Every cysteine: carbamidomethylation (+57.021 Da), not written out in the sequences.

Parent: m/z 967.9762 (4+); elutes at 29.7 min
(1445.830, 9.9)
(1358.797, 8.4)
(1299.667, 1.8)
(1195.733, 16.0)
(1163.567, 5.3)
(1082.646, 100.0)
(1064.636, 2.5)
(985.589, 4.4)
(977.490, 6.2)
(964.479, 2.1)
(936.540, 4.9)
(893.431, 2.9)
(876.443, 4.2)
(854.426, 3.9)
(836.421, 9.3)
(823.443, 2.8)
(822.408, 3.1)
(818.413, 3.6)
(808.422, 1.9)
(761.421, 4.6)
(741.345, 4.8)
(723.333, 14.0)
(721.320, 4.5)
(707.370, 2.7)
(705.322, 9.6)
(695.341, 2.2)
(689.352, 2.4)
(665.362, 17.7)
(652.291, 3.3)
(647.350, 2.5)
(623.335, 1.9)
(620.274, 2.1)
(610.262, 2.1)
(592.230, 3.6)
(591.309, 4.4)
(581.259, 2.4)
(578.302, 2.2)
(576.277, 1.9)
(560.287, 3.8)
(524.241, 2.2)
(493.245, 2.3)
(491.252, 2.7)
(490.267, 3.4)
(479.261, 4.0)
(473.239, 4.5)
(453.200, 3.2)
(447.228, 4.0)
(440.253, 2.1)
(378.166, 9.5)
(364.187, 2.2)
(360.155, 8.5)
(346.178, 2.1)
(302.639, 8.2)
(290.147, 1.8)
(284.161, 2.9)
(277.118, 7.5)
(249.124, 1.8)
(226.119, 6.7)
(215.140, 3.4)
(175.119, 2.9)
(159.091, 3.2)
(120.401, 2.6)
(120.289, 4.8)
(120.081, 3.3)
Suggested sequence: VSPQPGVPPEEAGAAVAAES[Formyl]STGTWTTVWTDGLTSLDR (confidence 10%); else VSPQPGVPPEEAGAAVAAESS[Formyl]TGTWTTVWTDGLTSLDR (confidence 10%); else VSPQPGVPPEEAGAAVAAESSTGTWTT[Formyl]VWTDGLTSLDR (confidence 5%); else VSPQPGVPPEEAGAAVAAESSTGTWT[Formyl]TVWTDGLTSLDR (confidence 5%)
These differ only in where the modification sits.
Peak identities, taking the likeliest candidate:
(1445.830, 9.9) (unassigned)
(1358.797, 8.4) (unassigned)
(1299.667, 1.8) (unassigned)
(1195.733, 16.0) (unassigned)
(1163.567, 5.3) (y10)
(1082.646, 100.0) (unassigned)
(1064.636, 2.5) (unassigned)
(985.589, 4.4) (unassigned)
(977.490, 6.2) (y9)
(964.479, 2.1) (unassigned)
(936.540, 4.9) (unassigned)
(893.431, 2.9) (unassigned)
(876.443, 4.2) (y8)
(854.426, 3.9) (unassigned)
(836.421, 9.3) (unassigned)
(823.443, 2.8) (unassigned)
(822.408, 3.1) (unassigned)
(818.413, 3.6) (unassigned)
(808.422, 1.9) (unassigned)
(761.421, 4.6) (y7)
(741.345, 4.8) (unassigned)
(723.333, 14.0) (unassigned)
(721.320, 4.5) (unassigned)
(707.370, 2.7) (unassigned)
(705.322, 9.6) (unassigned)
(695.341, 2.2) (unassigned)
(689.352, 2.4) (unassigned)
(665.362, 17.7) (b7)
(652.291, 3.3) (unassigned)
(647.350, 2.5) (b7-18)
(623.335, 1.9) (unassigned)
(620.274, 2.1) (unassigned)
(610.262, 2.1) (unassigned)
(592.230, 3.6) (unassigned)
(591.309, 4.4) (y5)
(581.259, 2.4) (unassigned)
(578.302, 2.2) (unassigned)
(576.277, 1.9) (unassigned)
(560.287, 3.8) (unassigned)
(524.241, 2.2) (unassigned)
(493.245, 2.3) (unassigned)
(491.252, 2.7) (unassigned)
(490.267, 3.4) (y4)
(479.261, 4.0) (unassigned)
(473.239, 4.5) (y4-17)
(453.200, 3.2) (unassigned)
(447.228, 4.0) (unassigned)
(440.253, 2.1) (unassigned)
(378.166, 9.5) (unassigned)
(364.187, 2.2) (unassigned)
(360.155, 8.5) (unassigned)
(346.178, 2.1) (unassigned)
(302.639, 8.2) (unassigned)
(290.147, 1.8) (y2)
(284.161, 2.9) (b3)
(277.118, 7.5) (unassigned)
(249.124, 1.8) (unassigned)
(226.119, 6.7) (unassigned)
(215.140, 3.4) (unassigned)
(175.119, 2.9) (y1)
(159.091, 3.2) (imm W)
(120.401, 2.6) (unassigned)
(120.289, 4.8) (unassigned)
(120.081, 3.3) (unassigned)

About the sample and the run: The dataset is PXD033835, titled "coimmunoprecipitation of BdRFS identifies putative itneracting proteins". Organism of origin: Brachypodium distachyon. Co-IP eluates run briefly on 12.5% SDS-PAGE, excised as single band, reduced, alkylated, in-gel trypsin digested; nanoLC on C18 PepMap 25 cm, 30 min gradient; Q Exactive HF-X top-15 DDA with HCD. Experimental condition: material: leaf; health: healthy; extract: co-immunoprecipitation eluate, in-gel trypsin digest. Digest: trypsin. Fragmented using HCD.